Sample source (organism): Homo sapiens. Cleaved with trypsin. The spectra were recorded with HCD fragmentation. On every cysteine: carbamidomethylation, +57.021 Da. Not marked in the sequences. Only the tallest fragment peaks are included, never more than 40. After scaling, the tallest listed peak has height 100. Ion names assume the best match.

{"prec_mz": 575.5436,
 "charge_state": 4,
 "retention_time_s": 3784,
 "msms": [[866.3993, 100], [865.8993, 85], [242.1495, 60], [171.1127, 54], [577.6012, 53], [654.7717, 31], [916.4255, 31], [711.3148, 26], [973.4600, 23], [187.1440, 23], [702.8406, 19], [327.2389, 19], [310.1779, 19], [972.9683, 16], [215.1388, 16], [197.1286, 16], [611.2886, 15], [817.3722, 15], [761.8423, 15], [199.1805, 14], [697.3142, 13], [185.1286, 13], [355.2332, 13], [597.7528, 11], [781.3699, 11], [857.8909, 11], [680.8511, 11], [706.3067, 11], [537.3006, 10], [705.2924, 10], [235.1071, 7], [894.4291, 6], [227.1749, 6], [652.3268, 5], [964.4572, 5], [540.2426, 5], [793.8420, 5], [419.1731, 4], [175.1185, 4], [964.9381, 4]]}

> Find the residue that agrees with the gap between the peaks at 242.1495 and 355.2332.
The gap amounts to 113.0837; the matching residue is leucine or isoleucine (L/I) at residue mass 113.0841.

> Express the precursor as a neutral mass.
Result 2298.145 Da; calc: (m/z − 1.00728) × 4.

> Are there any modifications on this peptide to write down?
Negative.

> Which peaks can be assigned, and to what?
[(171.1127, "b2"), (185.1286, "int. AI"), (187.1440, "int. LT-CO"), (197.1286, "int. LT-H2O"), (199.1805, "int. IL-CO"), (215.1388, "int. LT"), (227.1749, "int. IL"), (242.1495, "b3"), (310.1779, "y2"), (327.2389, "a4"), (355.2332, "b4"), (537.3006, "y4"), (577.6012, "y14+++"), (611.2886, "y15+++"), (652.3268, "y5"), (702.8406, "y11++"), (781.3699, "y6"), (817.3722, "y13++"), (865.8993, "y14++"), (866.3993, "y14++ M+1"), (916.4255, "y15++"), (964.4572, "y16-NH3++"), (972.9683, "y16++")]

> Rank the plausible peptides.
LGAILTPNDGRCHLEDNLYK
Conf.: almost certain, 99%